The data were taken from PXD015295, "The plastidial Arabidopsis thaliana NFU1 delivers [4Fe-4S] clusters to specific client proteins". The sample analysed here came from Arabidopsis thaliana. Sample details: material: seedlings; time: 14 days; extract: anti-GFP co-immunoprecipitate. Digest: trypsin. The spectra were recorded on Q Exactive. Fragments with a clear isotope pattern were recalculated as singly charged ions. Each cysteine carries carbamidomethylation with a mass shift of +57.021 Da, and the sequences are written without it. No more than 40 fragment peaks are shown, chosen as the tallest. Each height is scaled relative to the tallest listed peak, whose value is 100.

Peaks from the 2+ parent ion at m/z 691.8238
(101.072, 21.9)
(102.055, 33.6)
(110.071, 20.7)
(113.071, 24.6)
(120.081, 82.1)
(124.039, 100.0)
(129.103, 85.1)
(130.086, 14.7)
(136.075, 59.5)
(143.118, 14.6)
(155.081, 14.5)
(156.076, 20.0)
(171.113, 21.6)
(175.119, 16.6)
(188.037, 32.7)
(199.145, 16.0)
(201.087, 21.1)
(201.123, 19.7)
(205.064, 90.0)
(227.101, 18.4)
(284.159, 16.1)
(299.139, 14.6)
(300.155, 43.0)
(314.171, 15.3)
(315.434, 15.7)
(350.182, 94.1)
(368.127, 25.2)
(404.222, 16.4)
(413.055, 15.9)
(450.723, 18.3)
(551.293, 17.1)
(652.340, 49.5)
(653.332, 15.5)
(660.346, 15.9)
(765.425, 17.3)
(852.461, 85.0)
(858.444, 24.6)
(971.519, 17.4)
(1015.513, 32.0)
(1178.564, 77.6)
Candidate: GM[+15.9949]YYSLTFSAAR (firm)
Modifications: oxidation on M2; Precursor error: -0.4 ppm; Matched intensity: 38%; Cleavages seen: 8 of 11; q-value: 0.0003; Precursor neutral mass: 1381.633 Da; Residues whose order the peaks leave open: G1-M2, S9-A11
Peaks accounted for: y1 at 175.119, y4 at 404.222, y5 at 551.293, y6 at 652.340, y7 at 765.425, y8 at 852.461, y9 at 1015.513, b2 at 205.064, b3 at 368.127, internal-SL at 201.123, imm F at 120.081, imm Y at 136.075